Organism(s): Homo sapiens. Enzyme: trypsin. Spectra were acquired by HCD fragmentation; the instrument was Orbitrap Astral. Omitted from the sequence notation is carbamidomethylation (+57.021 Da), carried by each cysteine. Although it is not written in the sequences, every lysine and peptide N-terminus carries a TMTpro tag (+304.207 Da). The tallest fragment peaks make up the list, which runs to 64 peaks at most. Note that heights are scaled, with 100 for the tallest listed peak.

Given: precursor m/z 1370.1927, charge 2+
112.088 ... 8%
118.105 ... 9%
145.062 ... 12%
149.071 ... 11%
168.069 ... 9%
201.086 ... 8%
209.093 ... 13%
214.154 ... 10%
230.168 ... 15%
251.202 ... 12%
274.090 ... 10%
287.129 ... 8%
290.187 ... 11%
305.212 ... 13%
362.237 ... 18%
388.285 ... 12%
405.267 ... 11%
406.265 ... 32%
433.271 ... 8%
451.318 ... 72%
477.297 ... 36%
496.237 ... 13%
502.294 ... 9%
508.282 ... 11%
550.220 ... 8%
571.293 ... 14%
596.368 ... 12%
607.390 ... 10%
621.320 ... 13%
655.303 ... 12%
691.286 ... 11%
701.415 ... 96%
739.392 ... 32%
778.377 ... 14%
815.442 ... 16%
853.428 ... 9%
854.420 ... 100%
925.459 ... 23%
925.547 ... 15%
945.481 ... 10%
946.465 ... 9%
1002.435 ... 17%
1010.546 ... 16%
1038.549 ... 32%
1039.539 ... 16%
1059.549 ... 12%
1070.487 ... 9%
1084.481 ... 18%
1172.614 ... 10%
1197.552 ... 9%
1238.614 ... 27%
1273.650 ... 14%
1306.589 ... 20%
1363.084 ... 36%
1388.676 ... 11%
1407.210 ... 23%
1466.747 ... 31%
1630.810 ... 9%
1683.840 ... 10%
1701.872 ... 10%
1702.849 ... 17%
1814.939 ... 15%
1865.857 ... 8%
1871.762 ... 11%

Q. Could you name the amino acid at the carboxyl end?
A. K = lysine.

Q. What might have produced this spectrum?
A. TAFDDAIAELDTLNEDSYK
Confidence: 99%

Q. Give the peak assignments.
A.
- 201.09: int AE
- 305.21: whole tag
- 406.27: b1
- 451.32: y1
- 477.30: b2
- 596.37: a3
- 701.42: y3
- 739.39: b4
- 854.42: b5
- 925.46: b6
- 945.48: y5
- 1010.55: a7
- 1038.55: b7
- 1172.61: y7
- 1238.61: b9
- 1273.65: y8
- 1388.68: y9
- 1466.75: b11
- 1630.81: y11
- 1683.84: y12-H2O
- 1701.87: y12
- 1814.94: y13

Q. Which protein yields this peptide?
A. 14-3-3 protein gamma (YWHAG, P61981), residues 199 to 217.